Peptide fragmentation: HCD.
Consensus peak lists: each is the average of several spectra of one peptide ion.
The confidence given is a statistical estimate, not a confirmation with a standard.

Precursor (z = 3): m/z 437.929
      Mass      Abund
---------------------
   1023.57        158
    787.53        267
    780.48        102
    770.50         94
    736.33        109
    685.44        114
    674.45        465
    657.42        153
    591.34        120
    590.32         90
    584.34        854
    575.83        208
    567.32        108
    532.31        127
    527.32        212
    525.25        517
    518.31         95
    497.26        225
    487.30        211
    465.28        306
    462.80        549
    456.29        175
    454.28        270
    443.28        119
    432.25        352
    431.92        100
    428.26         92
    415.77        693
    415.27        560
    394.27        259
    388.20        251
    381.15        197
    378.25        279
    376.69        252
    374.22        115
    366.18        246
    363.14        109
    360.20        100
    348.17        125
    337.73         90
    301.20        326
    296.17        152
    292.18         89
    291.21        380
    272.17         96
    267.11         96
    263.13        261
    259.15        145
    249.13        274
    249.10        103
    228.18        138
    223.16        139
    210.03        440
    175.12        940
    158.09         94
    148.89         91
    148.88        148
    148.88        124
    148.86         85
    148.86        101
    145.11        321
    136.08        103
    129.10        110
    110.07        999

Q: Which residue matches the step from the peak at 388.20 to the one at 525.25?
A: gap=137.05; residue=histidine (H); residue mass=137.06

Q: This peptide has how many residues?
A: It has 8 residues.

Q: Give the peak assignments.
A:
y1+: 175.12
y4+: 674.45
y4++: 337.73
y5+: 787.53
y5++: 394.27
y6++: 462.80
y7++: 527.32
b1+: 259.15
b2+: 388.20
b3+: 525.25
b3++: 263.13
b5++: 376.69
y1-NH3+: 158.09
y4-NH3+: 657.42
y5-NH3+: 770.50
y7-H2O++: 518.31
a2+: 360.20
a3+: 497.26
precursor-H2O+++: 431.92
precursor-NH3+++: 432.25
int. EH-H2O: 249.10
int. EH: 267.11
imm(H): 110.07
intact tag: 145.11

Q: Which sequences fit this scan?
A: [+144.1021]-NEHINIK[+144.1021]R (almost certain)

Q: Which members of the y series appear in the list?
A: y1, y4, y5, y6 and y7.

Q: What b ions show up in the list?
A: b1, b2, b3 and b5.

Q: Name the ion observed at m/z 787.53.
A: It is y5+ at m/z 787.53: the last 5 residues (INIKR), charge 1+.